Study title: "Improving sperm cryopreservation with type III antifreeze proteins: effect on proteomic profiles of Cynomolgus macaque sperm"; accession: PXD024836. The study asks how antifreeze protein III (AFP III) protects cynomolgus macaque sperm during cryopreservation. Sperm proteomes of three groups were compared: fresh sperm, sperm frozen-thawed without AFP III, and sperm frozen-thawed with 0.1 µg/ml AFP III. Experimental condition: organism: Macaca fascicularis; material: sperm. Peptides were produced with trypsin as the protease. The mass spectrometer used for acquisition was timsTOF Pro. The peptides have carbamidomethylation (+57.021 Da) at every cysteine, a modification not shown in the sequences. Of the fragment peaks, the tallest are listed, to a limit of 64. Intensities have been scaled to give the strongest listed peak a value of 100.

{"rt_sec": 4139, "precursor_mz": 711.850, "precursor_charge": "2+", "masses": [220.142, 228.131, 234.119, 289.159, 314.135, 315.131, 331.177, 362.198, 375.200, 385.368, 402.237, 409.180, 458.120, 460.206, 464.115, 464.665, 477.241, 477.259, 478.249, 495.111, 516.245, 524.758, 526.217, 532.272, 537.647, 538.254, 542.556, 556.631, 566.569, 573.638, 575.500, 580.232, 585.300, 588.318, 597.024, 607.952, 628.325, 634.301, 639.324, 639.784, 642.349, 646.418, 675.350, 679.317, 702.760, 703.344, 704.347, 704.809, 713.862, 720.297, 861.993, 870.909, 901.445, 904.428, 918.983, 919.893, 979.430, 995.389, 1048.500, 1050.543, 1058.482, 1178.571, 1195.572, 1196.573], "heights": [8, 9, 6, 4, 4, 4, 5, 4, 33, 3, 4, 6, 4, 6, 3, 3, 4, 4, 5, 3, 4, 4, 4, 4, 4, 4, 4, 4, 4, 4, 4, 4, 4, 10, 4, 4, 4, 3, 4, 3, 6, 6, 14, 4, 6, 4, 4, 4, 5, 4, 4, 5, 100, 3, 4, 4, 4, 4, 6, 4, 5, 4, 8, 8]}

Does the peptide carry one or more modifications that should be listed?
No, there is none to report.

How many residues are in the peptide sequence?
It contains 11 residues.

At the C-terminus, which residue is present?
That is arginine (R).

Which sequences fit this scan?
* INFFPESWLNR, probability 0.99

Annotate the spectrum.
228.131 (b2), 289.159 (y2), 375.200 (b3), 402.237 (y3), 409.180 (int NFF), 516.245 (y8-NH3²⁺), 524.758 (y8²⁺), 588.318 (y4), 675.350 (y5), 703.344 (parent-NH3²⁺), 901.445 (y7), 1048.500 (y8), 1195.572 (y9), 1196.573 (y9+i)

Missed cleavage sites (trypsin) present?
There are none.